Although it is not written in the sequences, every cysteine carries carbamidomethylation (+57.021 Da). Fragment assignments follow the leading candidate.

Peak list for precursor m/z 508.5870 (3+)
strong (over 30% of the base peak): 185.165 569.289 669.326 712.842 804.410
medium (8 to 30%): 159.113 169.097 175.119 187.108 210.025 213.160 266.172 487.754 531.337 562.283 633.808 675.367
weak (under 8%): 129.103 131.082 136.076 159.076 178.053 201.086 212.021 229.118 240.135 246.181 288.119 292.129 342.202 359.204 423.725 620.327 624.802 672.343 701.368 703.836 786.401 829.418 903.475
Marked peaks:
131.082 SA-CO internal
136.076 Y immonium
159.076 SA internal
159.113 a2
169.097 b2-H2O
175.119 y1
187.108 b2
201.086 AE internal
240.135 b3-H2O
266.172 y4++
288.119 SAE internal
292.129 YQ internal
359.204 y6++
423.725 y7++
487.754 y8++
531.337 y4
569.289 y9++
624.802 y10-H2O++
633.808 y10++
669.326 y11++
703.836 y12-H2O++
712.842 y12++
829.418 y7-NH3
Best match: VSAEYQEADSRLR - 99%
Elemental formula: C63H102N20O24 | Calculated mass: 1522.7376 Da | Mass error: +1.0 ppm | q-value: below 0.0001 | Protein match: Fe(3+)-pyochelin receptor (fptA, P42512) | Position in protein: 321-333 | Protein's organism: Pseudomonas aeruginosa | Measured neutral mass: 1522.739 Da

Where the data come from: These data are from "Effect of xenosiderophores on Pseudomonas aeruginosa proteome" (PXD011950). The analysed material came from Pseudomonas aeruginosa PAO1. Sample conditions: strain: PAO1; material: cell lysate; medium: iron-starvation medium. The digestion used trypsin. Spectra from Q Exactive.